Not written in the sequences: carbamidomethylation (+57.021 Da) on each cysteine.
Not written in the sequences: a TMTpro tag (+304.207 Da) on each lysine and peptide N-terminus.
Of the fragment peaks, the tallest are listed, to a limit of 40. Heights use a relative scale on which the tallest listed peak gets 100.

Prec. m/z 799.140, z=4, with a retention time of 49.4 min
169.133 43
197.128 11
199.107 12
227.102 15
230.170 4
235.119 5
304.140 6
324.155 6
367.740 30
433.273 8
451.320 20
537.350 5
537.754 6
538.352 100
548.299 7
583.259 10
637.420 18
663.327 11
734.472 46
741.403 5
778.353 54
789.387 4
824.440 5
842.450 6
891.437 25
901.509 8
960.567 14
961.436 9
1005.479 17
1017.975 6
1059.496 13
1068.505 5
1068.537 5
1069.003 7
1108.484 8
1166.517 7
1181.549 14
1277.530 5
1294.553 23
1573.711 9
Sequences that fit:
1. QDDDLNCEPLS[+79.9663]PHNITPEPVSK (0.98)
PTMs: phosphorylation on S11
Formula: C121[13C]14H216N31[15N]4O49PS
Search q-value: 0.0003
Protein: Activating transcription factor 7-interacting protein 1 (ATF7IP, Q6VMQ6)
Location: 103-124
Neutral mass: 3192.531 Da
Residues the ladder does not order: C7-E8, P9-T16, P17-E18
Peak identities: [(538.352, "y2"), (778.353, "b4"), (734.472, "y4"), (169.133, "internal PV-CO"), (367.740, "y4^2+"), (891.437, "b5"), (1294.553, "b8"), (451.320, "y1"), (637.420, "y3"), (1005.479, "b6"), (227.102, "internal EP"), (1181.549, "b18-H3PO4^2+"), (960.567, "y6"), (199.107, "internal TP"), (197.128, "internal PV"), (663.327, "b3"), (1573.711, "b11-H3PO4"), (961.436, "b14-H3PO4^2+"), (433.273, "b1"), (901.509, "y14-H3PO4^2+"), (1108.484, "b16-H2O^2+"), (1069.003, "b16-H3PO4^2+ M+1"), (548.299, "b2"), (1017.975, "b15-H3PO4^2+"), (324.155, "internal PEP"), (235.119, "internal PH"), (1068.505, "b16-H3PO4^2+"), (1277.530, "b8-NH3")]

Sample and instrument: Sample: Homo sapiens. Sample conditions: run type: fraction series; extract: Fe-NTA phosphopeptide enrichment; fraction: 7. The digest was prepared with trypsin. Setup: Orbitrap Ascend, HCD.